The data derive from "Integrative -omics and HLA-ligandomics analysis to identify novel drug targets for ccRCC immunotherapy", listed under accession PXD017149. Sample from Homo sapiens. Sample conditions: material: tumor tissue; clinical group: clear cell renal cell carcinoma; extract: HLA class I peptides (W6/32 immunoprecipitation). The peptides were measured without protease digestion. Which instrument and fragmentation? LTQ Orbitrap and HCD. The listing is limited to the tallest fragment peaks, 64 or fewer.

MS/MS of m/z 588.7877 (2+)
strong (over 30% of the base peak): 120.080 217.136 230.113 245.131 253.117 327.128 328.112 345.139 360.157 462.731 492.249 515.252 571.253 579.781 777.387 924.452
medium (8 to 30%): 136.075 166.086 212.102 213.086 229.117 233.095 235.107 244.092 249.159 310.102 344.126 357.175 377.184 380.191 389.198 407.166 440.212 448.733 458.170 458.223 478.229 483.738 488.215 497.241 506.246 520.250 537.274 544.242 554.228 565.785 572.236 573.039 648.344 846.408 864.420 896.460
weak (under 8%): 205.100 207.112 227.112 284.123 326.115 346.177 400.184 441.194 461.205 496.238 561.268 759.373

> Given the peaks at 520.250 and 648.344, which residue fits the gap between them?
The interval measures 128.094 and matches lysine (K), residue mass 128.095.

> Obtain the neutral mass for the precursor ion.
Applying (m/z − 1.00728) × 2 yields 1175.561 Da.

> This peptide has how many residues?
9 residues long.

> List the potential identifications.
1) SRFEKEFSF, high, 99%

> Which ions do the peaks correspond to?
166.086: y1, 253.117: y2, 400.184: y3, 520.250: b4, 648.344: b5, 777.387: b6, 389.198: b6++, 924.452: b7, 462.731: b7++, 506.246: b8++, 235.107: y2-H2O, 227.112: b2-NH3, 759.373: b6-H2O, 380.191: b6-H2O++, 497.241: b8-H2O++, 896.460: a7, 579.781: parent-H2O++, 120.080: imm F